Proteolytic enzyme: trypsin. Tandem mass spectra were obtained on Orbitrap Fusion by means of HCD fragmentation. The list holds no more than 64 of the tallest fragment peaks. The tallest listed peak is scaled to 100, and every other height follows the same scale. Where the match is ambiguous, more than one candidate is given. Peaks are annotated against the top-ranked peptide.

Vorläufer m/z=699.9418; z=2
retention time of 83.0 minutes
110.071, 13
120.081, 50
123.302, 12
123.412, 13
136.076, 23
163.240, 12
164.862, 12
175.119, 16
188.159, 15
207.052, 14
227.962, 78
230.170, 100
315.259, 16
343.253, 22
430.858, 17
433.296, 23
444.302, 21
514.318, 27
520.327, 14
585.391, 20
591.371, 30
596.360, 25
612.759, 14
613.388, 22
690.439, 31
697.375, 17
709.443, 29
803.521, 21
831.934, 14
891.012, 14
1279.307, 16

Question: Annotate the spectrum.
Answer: [(433.296, "y2 +GK(+229.16)"), (596.360, "y3 +Y"), (709.443, "y4 +L"), (343.253, "b1 +(+229.16)-L"), (444.302, "b2 +T"), (591.371, "b3 +F"), (690.439, "b4 +V"), (803.521, "b5 +L"), (315.259, "a1"), (120.081, "immonium F"), (136.076, "immonium Y"), (230.170, "cleaved tag")]

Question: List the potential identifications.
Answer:
1) (+229.16)-LTFVLYGK(+229.16) - 99%

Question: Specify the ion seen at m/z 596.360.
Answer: m/z 596.360 = y3; the last 3 residues (YGK), charge 1+.

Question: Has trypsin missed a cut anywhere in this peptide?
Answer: Missed sites: 0.

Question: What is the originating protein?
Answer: Phosphoinositide 3-kinase (Pi3K68D, Q9VTN5), residues 927 to 934.

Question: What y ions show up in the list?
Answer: y2, y3 and y4.